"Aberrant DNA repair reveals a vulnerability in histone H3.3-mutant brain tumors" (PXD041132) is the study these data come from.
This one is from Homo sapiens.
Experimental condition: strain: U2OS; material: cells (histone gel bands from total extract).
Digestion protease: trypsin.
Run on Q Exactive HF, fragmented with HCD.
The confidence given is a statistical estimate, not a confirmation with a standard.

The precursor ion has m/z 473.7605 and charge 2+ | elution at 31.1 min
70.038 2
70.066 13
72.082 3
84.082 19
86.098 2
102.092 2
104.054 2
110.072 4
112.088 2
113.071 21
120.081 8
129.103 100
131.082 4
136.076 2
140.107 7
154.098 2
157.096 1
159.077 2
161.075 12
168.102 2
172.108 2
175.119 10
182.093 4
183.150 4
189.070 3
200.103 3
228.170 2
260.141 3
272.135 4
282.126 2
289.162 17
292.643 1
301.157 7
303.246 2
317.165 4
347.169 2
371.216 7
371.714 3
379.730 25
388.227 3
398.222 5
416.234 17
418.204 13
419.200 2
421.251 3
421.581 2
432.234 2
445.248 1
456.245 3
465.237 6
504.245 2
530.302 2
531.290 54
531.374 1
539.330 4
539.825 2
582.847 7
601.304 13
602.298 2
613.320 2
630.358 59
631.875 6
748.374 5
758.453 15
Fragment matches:
630.36	y5
531.29	y4
379.73	y6(2+)
84.08	immonium K-17
289.16	y2
416.23	b4
758.45	y6
418.20	y3
161.08	a2
175.12	y1
371.22	y6-17(2+)
398.22	b4-18
317.17	b3
272.14	y2-17
189.07	b2
456.25	internal-VIEN
72.08	immonium V
260.14	internal-MK
86.10	immonium L/I
228.17	internal-KV
112.09	immonium R-17
104.05	immonium M
445.25	y7(2+)
First choice: GMKVIENR, high, 99%
Modifications: none
Mass error: -0.1 ppm